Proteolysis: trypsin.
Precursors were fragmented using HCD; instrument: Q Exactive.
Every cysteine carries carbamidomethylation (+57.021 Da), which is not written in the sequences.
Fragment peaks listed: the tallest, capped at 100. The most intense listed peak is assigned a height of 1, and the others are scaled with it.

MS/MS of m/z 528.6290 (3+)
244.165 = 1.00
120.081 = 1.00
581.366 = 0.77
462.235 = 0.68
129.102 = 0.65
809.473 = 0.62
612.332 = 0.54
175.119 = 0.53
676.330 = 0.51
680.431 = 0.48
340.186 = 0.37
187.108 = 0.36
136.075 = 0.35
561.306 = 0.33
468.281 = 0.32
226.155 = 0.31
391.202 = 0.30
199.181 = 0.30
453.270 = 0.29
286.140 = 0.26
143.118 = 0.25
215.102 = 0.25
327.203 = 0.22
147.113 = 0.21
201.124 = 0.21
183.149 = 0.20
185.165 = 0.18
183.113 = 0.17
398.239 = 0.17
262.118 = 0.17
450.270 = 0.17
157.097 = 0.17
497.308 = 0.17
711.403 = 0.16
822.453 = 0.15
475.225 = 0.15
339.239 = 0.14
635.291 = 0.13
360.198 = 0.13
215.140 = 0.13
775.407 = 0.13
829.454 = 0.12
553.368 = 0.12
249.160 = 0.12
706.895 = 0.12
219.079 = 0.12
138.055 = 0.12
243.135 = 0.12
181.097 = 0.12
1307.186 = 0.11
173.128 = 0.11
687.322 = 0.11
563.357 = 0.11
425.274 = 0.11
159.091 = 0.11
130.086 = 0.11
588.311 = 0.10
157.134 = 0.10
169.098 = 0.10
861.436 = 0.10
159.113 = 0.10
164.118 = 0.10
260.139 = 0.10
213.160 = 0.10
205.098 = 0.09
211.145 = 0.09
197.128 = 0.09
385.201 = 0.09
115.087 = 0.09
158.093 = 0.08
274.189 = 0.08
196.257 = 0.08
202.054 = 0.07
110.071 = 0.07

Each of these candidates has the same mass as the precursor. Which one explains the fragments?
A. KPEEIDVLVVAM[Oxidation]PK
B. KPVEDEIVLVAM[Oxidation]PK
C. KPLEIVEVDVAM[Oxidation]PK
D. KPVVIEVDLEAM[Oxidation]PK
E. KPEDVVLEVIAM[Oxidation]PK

Option C, KPLEIVEVDVAM[Oxidation]PK.

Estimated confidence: 0.99
Fragment annotation: y1 = 147.113, y2 = 244.165, y3 = 391.202, y4 = 462.235, y5 = 561.306, y6 = 676.330, y7 = 775.407, b2 = 226.155, b3 = 339.239, b4 = 468.281, b5 = 581.366, b6 = 680.431, b7 = 809.473, y1-H2O = 129.102, y1-NH3 = 130.086, y3-CH4SO = 327.203, y4-CH4SO = 398.239, y5-CH4SO = 497.308, y6-CH4SO = 612.332, y7-CH4SO = 711.403, b4-H2O = 450.270, b5-H2O = 563.357, a5 = 553.368, internal DVA = 286.140, internal PLE = 340.186, internal PLEI = 453.270